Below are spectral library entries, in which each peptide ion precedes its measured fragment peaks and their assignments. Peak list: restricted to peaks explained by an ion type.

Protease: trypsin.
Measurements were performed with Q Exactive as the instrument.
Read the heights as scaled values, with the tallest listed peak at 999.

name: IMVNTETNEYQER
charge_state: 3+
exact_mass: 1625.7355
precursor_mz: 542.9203
peak_mz: [136.076,158.093,175.119,217.137,245.132,304.162,415.192,432.221,595.284,706.316,724.326,821.345,838.372,922.389,939.420,1068.461]
RelativeIntensity: [447,168,588,360,222,192,167,582,999,129,568,191,443,238,432,107]
ann: ["immonium Y","y1-NH3","y1","a2","b2","y2","y3-NH3","y3","y4","y5-H2O","y5","y6-NH3","y6","y7-NH3","y7","y8"]
Assignment confidence: 99%

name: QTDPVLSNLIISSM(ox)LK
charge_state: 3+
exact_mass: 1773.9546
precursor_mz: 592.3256
peak_mz: [129.102,130.086,147.112,260.196,310.211,312.155,315.165,322.105,327.128,343.231,345.139,348.154,407.233,425.168,430.265,494.263,523.247,524.236,541.258,581.294,630.378,654.344,694.377,743.466,807.460,837.407,855.420,950.495]
RelativeIntensity: [514,162,352,77,156,95,119,205,139,71,130,102,73,87,109,294,117,360,356,589,999,198,812,276,262,140,111,82]
ann: ["y1-H2O","y1-NH3","y1","y2","internal PVL","internal DPV","internal LSN","internal SSM(ox)","b3-H2O","y3-CH4SO","b3","internal SM(ox)L","y3","b4-NH3","y4-CH4SO","y4","b5-H2O","b5-NH3","b5","y5","y6-CH4SO","b6","y6","y7-CH4SO","y7","b8-H2O","b8","b9-H2O"]
Assignment confidence: 99%

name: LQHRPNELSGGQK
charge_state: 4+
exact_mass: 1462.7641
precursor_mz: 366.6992
peak_mz: [101.070,102.055,110.072,129.103,130.087,147.113,225.124,238.627,242.150,257.161,258.145,315.167,330.142,332.192,341.146,389.215,458.236,476.247,505.264,535.311,746.407,847.453,875.446]
RelativeIntensity: [85,94,144,999,116,164,83,32,110,47,83,33,30,85,43,316,36,301,113,79,280,313,661]
ann: ["immonium Q","immonium E","immonium H","y1-H2O","y1-NH3","y1","b2-NH3","y5^2","b2","y2-H2O","y2-NH3","y3-NH3","internal SGGQ","y3","internal PNE","y4","y5-H2O","y5","internal HRPN","b4","b6","a7","b7"]
Assignment confidence: 99%